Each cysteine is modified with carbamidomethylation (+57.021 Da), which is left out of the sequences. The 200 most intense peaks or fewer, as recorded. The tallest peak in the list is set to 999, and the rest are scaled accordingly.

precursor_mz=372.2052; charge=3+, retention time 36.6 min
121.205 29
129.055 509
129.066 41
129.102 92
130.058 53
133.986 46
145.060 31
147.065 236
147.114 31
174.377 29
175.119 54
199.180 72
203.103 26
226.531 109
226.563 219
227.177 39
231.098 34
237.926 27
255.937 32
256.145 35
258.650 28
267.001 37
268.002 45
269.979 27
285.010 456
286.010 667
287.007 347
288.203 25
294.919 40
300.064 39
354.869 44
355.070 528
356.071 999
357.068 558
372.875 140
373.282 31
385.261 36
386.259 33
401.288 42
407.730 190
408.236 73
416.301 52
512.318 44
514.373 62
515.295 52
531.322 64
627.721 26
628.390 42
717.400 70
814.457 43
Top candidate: GSGVPWDIRK
Match confidence: 90%
PTMs: none
Formula: C50H79N15O14
Theoretical neutral mass: 1113.5931 Da
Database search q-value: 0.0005
Residues whose order the peaks leave open: G1-S2, G3-V4, I8-R9
Ions assigned: [(147.114, "y1"), (416.301, "y3"), (531.322, "y4"), (717.400, "y5"), (814.457, "y6"), (407.730, "y6++"), (145.060, "b2"), (129.102, "y1-H2O")]

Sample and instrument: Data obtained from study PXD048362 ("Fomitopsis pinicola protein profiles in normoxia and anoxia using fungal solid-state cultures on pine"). The sample under study is from Fomitopsis pinicola. Proteins were subjected to digestion with trypsin. Source instrument: Orbitrap Exploris 480.